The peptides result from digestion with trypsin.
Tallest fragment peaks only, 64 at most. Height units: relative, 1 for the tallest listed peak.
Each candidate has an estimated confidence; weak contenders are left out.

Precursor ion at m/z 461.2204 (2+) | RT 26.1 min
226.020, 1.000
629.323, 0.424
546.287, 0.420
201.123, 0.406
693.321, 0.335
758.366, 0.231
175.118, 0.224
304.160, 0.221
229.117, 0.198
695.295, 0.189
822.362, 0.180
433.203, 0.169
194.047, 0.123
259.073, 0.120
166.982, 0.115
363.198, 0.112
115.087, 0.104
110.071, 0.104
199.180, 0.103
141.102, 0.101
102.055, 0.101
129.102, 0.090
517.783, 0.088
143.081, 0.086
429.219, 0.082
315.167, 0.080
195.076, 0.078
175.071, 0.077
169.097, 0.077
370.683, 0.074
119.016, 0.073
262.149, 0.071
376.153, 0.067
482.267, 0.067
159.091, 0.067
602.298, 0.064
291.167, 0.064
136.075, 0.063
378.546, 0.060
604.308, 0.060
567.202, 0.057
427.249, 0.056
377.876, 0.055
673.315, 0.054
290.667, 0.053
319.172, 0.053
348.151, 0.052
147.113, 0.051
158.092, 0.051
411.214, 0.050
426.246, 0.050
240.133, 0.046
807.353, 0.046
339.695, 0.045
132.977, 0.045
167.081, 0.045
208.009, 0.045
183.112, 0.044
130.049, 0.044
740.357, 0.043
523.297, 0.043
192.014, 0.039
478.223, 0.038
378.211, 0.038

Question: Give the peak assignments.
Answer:
ion	m/z
y1+	175.118
y2+	304.160
y3+	433.203
y4+	546.287
y5+	693.321
y6+	822.362
b2+	229.117
b3+	376.153
y1-NH3+	158.092
y5-CH4SO+	629.323
y6-CH4SO+	758.366
a2+	201.123
parent-CH4SO++	429.219
immonium E	102.055

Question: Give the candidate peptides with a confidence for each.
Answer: VEM[Oxidation]LEER
Estimated probability: 0.99

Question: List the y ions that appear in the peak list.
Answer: y1, y2, y3, y4, y5 and y6.

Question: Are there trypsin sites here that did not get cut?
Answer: No missed cleavages.

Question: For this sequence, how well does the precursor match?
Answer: Since the calculated m/z is 461.2209, the error works out to -1.2 ppm.

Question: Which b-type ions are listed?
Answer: b2 and b3.